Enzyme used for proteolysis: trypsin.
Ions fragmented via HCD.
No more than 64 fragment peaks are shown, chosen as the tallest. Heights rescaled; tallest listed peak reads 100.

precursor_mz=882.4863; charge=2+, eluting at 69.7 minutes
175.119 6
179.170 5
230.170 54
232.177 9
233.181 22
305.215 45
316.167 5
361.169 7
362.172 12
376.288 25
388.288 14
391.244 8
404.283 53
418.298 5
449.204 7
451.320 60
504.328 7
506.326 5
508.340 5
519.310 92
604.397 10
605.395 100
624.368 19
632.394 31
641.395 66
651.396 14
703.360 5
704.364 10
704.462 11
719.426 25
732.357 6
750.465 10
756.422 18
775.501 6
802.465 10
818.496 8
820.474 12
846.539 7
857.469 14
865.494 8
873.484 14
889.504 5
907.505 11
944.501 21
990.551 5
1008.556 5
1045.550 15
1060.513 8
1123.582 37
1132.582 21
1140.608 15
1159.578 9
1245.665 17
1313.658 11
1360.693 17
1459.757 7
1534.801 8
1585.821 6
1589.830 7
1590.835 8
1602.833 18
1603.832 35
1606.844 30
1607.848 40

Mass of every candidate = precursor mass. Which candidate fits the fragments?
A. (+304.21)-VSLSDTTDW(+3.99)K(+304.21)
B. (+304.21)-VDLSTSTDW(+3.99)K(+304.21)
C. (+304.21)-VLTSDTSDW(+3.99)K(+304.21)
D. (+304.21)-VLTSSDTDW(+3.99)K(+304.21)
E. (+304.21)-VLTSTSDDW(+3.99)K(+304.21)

B
Matched b and y fragment ions: 11 for A, 18 for B, 10 for C, 10 for D and 8 for E.

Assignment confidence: probable, 90%
Labelled peaks: 519.310 [b2+] | 641.395 [y2+] | 451.320 [y1+] | 404.283 [b1+] | 305.215 [whole tag] | 1123.582 [b8+] | 632.394 [b3+] | 376.288 [a1+] | 719.426 [b4+] | 1132.582 [y7+] | 944.501 [y5+] | 624.368 [y2-NH3+] | 756.422 [y3+] | 1245.665 [y8+] | 1360.693 [y9+] | 1045.550 [y6+] | 857.469 [y4+] | 873.484 [precursor-H2O++] | 820.474 [b5+] | 907.505 [b6+] | 1313.658 [b9+] | 604.397 [a3+] | 802.465 [b5-H2O+] | 990.551 [b7-H2O+] | 1008.556 [b7+]